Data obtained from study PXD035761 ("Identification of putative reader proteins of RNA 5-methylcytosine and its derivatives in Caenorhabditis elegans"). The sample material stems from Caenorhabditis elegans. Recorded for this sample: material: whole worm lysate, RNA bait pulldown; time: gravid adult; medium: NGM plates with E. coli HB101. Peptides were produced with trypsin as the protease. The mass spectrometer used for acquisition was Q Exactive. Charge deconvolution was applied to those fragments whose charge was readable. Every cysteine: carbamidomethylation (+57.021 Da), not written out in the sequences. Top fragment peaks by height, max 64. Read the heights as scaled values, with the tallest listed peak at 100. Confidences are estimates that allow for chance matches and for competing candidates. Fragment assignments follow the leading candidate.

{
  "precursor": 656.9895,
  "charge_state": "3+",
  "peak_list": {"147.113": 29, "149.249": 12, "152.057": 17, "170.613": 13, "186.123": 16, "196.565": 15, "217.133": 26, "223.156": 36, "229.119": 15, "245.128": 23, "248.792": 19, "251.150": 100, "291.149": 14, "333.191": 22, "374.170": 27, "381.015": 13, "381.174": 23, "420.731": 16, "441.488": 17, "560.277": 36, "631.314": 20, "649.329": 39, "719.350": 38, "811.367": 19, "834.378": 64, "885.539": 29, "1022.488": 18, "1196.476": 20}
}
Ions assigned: y1 (147.113), y2 (333.191), y6 (719.350), y7 (834.378), b2 (251.150), b6 (649.329), b9 (1022.488), b6-H2O (631.314), a2 (223.156), int PF-CO (217.133), int LD (229.119), int PF (245.128), int PFE (374.170)
Leading candidate: HIPAETPFELDGPMTWK
Estimated confidence: confident
PTMs: none; Molecular formula: C91H133N21O26S; Matched intensity: 62%; Bond coverage: 7 of 16; Source protein: Mediator of RNA polymerase II transcription subunit 13 (let-19, Q93442); Precursor neutral mass: 1967.947 Da